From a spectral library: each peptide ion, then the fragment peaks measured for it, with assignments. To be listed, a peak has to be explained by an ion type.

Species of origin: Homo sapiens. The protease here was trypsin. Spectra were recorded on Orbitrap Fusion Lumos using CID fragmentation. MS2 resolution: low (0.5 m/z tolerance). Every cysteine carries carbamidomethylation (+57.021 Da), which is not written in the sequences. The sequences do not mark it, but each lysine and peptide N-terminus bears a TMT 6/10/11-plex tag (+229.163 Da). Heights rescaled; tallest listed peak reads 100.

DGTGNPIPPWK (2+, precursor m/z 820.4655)
345.2 4 b1
376.3 12 y1
503.4 3 b3
560.4 5 b4
561.4 2 b4 isotope
562.4 5 y2
659.5 8 y3
674.4 29 b5
756.6 100 y4
771.5 14 b6
812.2 18 p-NH3++
856.5 17 a7
867.6 4 b7-NH3
884.6 65 b7
966.6 9 y6
981.6 2 b8
1264.7 4 b10
Confidence in the match: 0.99

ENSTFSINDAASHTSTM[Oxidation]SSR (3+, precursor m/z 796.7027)
540.7 12 y10++
576.6 47 y11++
597.2 14 y5
661.4 24 b4
684.4 32 y6
747.3 14 y14++
785.3 100 y7
808.5 41 b5
853.1 13 b14++
877.5 24 b6-H2O
895.5 28 b6
922.4 29 y8
923.4 16 y8 isotope
1008.6 31 b7
1009.5 45 y9
1010.5 22 y9 isotope
1080.6 20 y10
1081.6 17 y10 isotope
1237.8 18 b9
1380.7 29 y13
1466.8 12 b12
Confidence in the match: 0.99

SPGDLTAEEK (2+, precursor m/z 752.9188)
289.2 8 a1
317.3 30 b1
376.3 19 y1
487.3 3 y2-H2O
505.5 21 y2
568.3 3 b4-H2O
586.4 99 b4
594.9 19 y9++
634.4 12 y3
699.5 9 b5
705.4 15 y4
744.1 37 p-H2O++
800.5 7 b6
806.5 15 y5
853.5 2 b7-H2O
871.6 6 b7
901.7 3 y6-H2O
919.7 100 y6
1000.7 17 b8
1016.7 5 y7-H2O
1034.7 4 y7
1091.7 3 y8
1129.6 16 b9
1188.7 89 y9
1189.7 6 y9 isotope
Confidence in the match: 0.99